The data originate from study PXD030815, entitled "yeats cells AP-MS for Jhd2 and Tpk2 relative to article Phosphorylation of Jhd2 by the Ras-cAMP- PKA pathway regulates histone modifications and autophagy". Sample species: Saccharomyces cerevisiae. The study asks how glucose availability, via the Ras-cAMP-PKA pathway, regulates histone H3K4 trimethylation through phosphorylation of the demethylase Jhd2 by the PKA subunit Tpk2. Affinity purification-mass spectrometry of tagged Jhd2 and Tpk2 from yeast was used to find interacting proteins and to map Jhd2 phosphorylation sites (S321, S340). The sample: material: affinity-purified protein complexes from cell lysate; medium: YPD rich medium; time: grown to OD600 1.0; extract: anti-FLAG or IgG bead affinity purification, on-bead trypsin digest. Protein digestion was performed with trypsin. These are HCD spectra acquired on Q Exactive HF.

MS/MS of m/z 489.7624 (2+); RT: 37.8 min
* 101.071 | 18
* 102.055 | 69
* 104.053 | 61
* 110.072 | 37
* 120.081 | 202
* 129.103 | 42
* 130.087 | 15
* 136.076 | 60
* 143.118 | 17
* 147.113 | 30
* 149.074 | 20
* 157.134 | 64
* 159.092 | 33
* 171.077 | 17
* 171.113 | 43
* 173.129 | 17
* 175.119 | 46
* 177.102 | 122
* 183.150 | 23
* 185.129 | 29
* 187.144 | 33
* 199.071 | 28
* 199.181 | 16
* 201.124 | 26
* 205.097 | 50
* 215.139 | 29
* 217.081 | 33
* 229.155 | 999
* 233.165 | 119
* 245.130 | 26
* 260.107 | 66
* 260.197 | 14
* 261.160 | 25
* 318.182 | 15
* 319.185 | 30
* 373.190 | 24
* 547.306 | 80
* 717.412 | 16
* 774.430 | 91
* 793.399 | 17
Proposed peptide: GFGGIGAMLR - medium, 70%
Observed mass: 977.510 Da
What each peak is: 120.081 [imm(F)], 177.102 [a2], 774.430 [y8], 547.306 [y5], 260.107 [int GAM], 104.053 [imm(M)], 205.097 [b2], 175.119 [y1], 373.190 [int IGAM], 717.412 [y7]